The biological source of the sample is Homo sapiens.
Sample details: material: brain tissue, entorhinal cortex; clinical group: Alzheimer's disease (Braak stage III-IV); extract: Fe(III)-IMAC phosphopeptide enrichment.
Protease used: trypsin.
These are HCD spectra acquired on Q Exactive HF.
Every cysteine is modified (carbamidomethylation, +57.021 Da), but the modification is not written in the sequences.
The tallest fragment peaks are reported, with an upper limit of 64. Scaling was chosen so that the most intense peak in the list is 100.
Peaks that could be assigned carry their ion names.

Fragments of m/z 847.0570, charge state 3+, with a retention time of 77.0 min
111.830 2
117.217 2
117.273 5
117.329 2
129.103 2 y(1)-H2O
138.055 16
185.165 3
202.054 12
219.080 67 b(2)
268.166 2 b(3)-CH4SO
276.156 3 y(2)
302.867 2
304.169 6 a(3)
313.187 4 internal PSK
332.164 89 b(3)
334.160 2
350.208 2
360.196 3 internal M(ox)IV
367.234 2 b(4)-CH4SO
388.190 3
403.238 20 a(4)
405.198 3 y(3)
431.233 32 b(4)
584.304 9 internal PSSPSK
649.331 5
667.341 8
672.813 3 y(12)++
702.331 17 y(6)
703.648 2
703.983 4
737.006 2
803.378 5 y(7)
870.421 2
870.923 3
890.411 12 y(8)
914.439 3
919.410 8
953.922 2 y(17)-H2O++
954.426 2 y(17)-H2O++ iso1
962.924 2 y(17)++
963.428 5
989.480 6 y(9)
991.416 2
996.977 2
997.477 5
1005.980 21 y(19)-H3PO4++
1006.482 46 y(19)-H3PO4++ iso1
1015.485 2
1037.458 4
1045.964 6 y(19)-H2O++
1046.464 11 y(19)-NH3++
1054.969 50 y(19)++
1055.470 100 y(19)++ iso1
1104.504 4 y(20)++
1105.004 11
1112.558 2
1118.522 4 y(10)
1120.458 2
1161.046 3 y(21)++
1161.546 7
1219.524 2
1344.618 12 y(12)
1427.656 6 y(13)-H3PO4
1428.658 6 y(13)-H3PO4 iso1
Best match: AM(ox)IVPSSPSKT(ph)PEEVSTPAEEEK (80%); alternatively AM(ox)IVPSSPS(ph)KTPEEVSTPAEEEK (20%)
The fragments leave the site open.
Source protein: Ankyrin-2 (ANK2, Q01484) | Protein positions: 3787-3809 | Neutral mass: 2538.149 Da